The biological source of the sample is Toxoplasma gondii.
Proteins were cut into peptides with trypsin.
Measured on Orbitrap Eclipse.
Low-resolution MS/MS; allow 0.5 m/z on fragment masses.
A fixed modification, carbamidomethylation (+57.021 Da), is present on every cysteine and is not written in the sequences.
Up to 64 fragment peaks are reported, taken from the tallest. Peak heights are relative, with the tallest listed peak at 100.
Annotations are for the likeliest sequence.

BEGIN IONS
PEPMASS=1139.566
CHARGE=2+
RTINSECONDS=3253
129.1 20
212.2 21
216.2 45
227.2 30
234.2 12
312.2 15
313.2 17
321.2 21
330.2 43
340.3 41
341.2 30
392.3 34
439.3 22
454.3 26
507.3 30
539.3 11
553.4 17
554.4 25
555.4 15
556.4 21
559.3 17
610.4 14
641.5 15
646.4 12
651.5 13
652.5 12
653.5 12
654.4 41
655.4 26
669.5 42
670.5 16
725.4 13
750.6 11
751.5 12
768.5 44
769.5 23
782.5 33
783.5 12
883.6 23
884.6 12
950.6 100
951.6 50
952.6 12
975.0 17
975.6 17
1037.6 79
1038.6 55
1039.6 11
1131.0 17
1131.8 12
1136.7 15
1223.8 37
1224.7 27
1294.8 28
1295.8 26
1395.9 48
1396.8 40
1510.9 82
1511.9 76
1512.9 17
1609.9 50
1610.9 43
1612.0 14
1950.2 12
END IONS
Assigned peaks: y2 at 234.2; y3 at 321.2; y4 at 392.3; y5 at 507.3; y6 at 654.4; y7 at 725.4; y8 at 782.5; y10 at 950.6; y11 at 1037.6; y12 at 1136.7; y13 at 1223.8; y14 at 1294.8; y15 at 1395.9; y16 at 1510.9; y17 at 1609.9; y20^2 at 975.0; b2 at 216.2; b3 at 330.2; b5 at 556.4; b6 at 669.5; b7 at 768.5; b8 at 883.6; y1-H2O at 129.1; b3-H2O at 312.2; b3-NH3 at 313.2; b5-NH3 at 539.3; b6-H2O at 651.5; b7-H2O at 750.6; b7-NH3 at 751.5; a6 at 641.5; p-H2O^2 at 1131.0; b6 13C at 670.5; b7 13C at 769.5; y8 13C at 783.5; b8 13C at 884.6; y10 13C at 951.6; y11 13C at 1038.6; y14 13C at 1295.8; y15 13C at 1396.8; y16 13C at 1511.9; y17 13C at 1610.9
Candidate peptides:
* SKNPEIVN[+0.9840]TASVSPAGAFDASSK - confident
Molecular formula: C97H156N26O37
Calculated mass: 2277.1125 Da
Matched intensity: 75%
Bonds covered: 18 of 22
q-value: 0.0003
Precursor neutral mass: 2277.117 Da
Order taken from the database: S1-K2, P4-E5, P14-A15, S22-K23